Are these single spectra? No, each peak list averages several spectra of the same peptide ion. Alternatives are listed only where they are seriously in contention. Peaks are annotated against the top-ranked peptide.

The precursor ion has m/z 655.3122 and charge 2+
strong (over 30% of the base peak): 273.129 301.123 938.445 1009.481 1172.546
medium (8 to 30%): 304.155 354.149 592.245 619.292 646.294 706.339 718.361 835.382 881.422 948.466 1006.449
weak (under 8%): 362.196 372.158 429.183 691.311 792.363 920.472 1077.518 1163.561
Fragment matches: y9 1009.481 | y8 938.445 | a2 273.129 | y10 1172.546 | b2 301.123 | y2 304.155 | y6 718.361 | precursor-H2O^2 646.294 | b3-H2O 354.149 | b9 1006.449 | y5 619.292 | b5 592.245 | y7 881.422 | b3 372.158 | b6 691.311 | b4 429.183 | b7 792.363
Hits:
1. HYAGYVTVDER | 0.99
Calculated monoisotopic mass: 1308.6099 Da
Backbone bonds with an ion: 8 of 10
Residues the ladder does not order: V8-D9, E10-R11

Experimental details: The sample under study is from Zea mays. MS2 fragmentation method: CID.